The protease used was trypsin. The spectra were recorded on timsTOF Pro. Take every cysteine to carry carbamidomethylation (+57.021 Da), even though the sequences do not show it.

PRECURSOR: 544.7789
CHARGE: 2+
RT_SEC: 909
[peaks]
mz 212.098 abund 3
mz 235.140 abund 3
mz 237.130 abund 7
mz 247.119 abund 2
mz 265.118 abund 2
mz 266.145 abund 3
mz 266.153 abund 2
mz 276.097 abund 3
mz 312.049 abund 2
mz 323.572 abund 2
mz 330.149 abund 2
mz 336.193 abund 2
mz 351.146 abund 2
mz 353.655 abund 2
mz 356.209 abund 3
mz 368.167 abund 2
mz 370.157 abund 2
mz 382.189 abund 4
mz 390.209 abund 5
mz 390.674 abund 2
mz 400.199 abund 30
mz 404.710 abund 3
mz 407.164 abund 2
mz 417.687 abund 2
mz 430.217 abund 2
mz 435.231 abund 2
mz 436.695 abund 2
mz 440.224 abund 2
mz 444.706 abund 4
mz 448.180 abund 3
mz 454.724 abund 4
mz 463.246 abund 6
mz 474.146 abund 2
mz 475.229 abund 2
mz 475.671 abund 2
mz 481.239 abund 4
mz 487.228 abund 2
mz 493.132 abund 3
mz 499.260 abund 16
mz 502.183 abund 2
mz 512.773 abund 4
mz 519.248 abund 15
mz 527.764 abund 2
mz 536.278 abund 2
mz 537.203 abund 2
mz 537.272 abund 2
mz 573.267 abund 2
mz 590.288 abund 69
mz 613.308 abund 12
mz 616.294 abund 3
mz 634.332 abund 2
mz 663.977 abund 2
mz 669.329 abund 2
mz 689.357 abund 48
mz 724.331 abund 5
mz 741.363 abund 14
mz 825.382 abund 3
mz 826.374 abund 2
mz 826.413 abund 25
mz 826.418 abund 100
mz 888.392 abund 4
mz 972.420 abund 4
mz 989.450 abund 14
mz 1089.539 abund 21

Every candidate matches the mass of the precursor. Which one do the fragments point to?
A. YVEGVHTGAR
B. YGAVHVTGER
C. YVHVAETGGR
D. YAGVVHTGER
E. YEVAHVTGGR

Answer: C
b and y ion matches: 2 for A, 1 for B, 8 for C, 1 for D and 2 for E.

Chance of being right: 0.99
Assigned peaks: 826.418 y_8; 590.288 y_6; 689.357 y_7; 400.199 b_3; 499.260 b_4; 519.248 y_5; 463.246 y_9^2+; 390.209 y_4; 382.189 b_3-H2O; 404.710 y_8-H2O^2+; 235.140 a_2; 573.267 y_6-NH3